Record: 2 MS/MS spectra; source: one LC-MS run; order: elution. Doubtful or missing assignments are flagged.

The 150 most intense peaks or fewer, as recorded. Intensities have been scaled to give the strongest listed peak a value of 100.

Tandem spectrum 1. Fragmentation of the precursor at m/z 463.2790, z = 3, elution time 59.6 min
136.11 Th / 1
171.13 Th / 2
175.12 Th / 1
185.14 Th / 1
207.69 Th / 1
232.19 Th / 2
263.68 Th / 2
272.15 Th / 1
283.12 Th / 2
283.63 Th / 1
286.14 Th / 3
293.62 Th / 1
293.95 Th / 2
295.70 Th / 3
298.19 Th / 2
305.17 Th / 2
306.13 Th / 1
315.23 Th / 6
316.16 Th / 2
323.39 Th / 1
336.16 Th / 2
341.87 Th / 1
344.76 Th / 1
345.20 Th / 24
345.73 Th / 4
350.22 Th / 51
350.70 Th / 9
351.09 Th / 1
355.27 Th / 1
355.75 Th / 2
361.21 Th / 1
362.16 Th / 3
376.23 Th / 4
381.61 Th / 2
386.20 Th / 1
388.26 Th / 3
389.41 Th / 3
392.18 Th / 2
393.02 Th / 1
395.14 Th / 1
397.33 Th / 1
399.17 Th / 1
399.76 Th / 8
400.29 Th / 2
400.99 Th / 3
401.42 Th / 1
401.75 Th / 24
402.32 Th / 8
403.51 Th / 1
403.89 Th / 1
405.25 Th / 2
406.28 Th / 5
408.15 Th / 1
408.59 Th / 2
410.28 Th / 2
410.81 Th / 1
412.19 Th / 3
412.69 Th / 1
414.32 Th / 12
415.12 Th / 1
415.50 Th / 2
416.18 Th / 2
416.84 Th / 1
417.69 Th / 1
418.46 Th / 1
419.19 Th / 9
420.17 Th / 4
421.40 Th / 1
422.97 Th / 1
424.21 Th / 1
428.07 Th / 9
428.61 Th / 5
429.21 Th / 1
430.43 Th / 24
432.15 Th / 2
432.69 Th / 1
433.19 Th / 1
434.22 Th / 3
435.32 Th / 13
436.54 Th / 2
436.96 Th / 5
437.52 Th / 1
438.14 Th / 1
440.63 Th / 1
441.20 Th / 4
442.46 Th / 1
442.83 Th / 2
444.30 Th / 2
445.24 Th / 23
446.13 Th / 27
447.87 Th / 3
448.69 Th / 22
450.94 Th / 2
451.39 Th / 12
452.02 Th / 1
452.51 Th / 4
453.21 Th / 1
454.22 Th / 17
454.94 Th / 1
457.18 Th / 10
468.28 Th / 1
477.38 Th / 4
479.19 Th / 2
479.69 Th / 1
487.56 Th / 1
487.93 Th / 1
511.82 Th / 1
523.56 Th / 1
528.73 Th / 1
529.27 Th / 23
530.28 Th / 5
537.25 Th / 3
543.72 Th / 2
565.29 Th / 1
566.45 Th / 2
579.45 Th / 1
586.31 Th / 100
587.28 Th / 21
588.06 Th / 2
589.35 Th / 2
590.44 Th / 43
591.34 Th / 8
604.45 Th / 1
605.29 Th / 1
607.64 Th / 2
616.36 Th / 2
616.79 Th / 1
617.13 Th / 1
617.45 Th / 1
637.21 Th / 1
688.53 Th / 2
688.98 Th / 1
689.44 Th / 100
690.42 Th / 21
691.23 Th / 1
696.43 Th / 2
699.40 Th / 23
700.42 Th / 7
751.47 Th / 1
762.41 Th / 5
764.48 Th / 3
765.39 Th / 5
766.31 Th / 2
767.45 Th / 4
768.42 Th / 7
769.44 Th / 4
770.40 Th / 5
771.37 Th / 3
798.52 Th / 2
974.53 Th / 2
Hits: {"[+304.2071]-GIDVIVGTPGR": "very weak", "[+304.2071]-GIDIVVGTPGR": "very weak"}
Ion assignments, assuming the first: 232.19 [y2] | 345.20 [b4^2+] | 350.22 [y7^2+] | 362.16 [b1] | 399.76 [y8^2+] | 401.75 [b5^2+] | 430.43 [y4] | 451.39 [b6^2+] | 586.31 [y6] | 587.28 [y6 isotope] | 590.44 [b3] | 591.34 [b3 isotope] | 689.44 [b4] | 690.42 [b4 isotope] | 699.40 [y7] | 700.42 [y7 isotope]

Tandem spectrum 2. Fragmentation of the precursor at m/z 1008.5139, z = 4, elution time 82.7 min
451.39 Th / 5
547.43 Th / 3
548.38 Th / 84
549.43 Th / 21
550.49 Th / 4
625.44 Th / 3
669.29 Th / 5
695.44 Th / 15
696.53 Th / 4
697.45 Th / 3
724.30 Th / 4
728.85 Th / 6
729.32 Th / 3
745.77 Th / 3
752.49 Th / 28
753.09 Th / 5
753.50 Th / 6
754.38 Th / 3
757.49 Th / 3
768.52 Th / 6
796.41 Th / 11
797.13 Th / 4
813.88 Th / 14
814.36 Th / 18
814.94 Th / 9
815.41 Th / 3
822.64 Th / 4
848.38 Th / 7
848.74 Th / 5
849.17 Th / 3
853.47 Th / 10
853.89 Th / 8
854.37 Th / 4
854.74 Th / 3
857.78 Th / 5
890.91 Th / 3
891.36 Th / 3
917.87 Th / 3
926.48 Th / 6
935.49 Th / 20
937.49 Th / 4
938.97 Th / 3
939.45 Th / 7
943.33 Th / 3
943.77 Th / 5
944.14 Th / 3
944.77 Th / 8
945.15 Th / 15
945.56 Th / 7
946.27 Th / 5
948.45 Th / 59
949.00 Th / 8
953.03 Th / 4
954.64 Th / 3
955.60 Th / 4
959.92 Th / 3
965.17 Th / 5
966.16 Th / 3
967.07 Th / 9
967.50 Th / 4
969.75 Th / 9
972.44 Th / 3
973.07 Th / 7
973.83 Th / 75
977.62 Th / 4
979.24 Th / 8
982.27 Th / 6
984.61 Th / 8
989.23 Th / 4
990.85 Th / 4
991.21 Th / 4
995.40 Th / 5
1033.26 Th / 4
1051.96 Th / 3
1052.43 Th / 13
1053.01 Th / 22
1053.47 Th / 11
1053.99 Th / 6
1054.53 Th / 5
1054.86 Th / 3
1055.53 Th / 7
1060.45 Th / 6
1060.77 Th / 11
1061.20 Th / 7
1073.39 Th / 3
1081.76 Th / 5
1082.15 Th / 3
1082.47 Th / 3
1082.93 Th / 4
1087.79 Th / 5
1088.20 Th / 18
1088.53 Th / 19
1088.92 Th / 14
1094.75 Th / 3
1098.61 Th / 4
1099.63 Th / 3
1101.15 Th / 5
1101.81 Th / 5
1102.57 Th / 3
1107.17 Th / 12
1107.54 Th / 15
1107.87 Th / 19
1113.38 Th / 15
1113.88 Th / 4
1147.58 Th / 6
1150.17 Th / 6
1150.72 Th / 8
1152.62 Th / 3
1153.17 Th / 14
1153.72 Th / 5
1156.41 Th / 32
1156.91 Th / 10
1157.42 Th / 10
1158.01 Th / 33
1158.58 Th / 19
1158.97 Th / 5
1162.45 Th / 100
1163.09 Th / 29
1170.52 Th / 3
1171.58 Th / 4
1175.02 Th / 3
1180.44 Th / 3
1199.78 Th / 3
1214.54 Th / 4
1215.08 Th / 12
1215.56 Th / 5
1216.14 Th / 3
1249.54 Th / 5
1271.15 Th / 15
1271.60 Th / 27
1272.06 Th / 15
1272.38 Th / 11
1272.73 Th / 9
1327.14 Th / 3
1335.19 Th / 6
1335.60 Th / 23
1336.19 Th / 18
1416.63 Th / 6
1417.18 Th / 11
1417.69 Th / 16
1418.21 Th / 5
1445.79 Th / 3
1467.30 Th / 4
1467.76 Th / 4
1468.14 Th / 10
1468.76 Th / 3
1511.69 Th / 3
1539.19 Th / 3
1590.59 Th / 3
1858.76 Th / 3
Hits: {"[+304.2071]-VTETELAAHEAGLSC[+57.0215]DDPINIQYTSGTTGFPK[+304.2071]": "very strong"}
Modified residues: a TMTpro tag on the N-terminus, carbamidomethylation on C15 and a TMTpro tag on K32; Intensity explained: 22%; Backbone bonds with an ion: 15 of 31; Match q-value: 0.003; Order not shown by the fragments: V1-L6, A7-L13, S14-D17, P18-I19, S25-G26
Ion assignments: 451.39 [y1] | 548.38 [y2] | 549.43 [y2 isotope] | 695.44 [y3] | 696.53 [y3 isotope] | 752.49 [y4] | 814.36 [b13^2+] | 853.47 [y5] | 954.64 [y6] | 977.62 [b6] | 1052.43 [b17^2+] | 1098.61 [y8] | 1099.63 [y8 isotope] | 1158.01 [b19^2+] | 1199.78 [y9] | 1215.08 [b20^2+] | 1271.60 [b21^2+] | 1335.60 [b22^2+] | 1417.18 [b23^2+]

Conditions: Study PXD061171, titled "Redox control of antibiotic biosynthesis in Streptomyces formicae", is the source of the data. Species sampled: Streptomyces formicae. The sample: material: whole-cell biomass; medium: SFM agar; time: 5 days growth. Protease: trypsin. The measurements used Orbitrap Eclipse as the mass spectrometer and CID for fragmentation. Fragments were measured at unit resolution, so match them within 0.5 m/z.